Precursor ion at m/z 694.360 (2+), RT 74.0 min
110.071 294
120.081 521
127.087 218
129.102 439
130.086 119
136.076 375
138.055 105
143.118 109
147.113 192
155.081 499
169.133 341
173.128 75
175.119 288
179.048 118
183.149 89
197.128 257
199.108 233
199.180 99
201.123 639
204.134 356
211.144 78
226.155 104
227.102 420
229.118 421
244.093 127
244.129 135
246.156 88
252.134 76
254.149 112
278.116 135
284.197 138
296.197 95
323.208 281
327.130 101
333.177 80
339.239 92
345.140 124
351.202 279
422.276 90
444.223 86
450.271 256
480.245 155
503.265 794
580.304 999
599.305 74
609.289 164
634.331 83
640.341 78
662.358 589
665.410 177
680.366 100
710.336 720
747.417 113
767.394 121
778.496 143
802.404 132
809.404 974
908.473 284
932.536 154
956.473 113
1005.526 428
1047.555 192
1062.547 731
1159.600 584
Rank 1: VEPGPVVTEFEGK - 0.99
Elemental formula: C63H98N14O21 | Matched intensity: 69% | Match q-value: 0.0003 | Source protein: Retinol dehydrogenase 8 (RDH8, Q9N126) | Cleavage: one end was not made by the enzyme | Stretches of unproven order: V1-E2
Interpreted peaks:
| m/z | ion |
|---|---|
| 120.08 | imm. F |
| 127.09 | int(PG-CO) |
| 129.10 | y(1)-H2O |
| 130.09 | y(1)-NH3 |
| 147.11 | y(1) |
| 155.08 | int(PG) |
| 169.13 | int(PV-CO) |
| 197.13 | int(PV) |
| 199.11 | int(EP-CO) |
| 201.12 | a(2) |
| 204.13 | y(2) |
| 227.10 | int(EP) |
| 229.12 | b(2) |
| 252.13 | int(PGP) |
| 254.15 | int(GPV) |
| 296.20 | int(PVV) |
| 333.18 | y(3) |
| 351.20 | int(PGPV) |
| 450.27 | int(PGPVV) |
| 480.25 | b(5) |
| 503.27 | y(9)^2+ |
| 580.30 | y(11)^2+ |
| 609.29 | y(5) |
| 710.34 | y(6) |
| 809.40 | y(7) |
| 908.47 | b(9) |
| 1005.53 | y(9) |
| 1062.55 | y(10) |
| 1159.60 | y(11) |

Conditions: Organism(s): Bos taurus. For digestion, trypsin was used. Data were collected with HCD fragmentation on Orbitrap Exploris 480.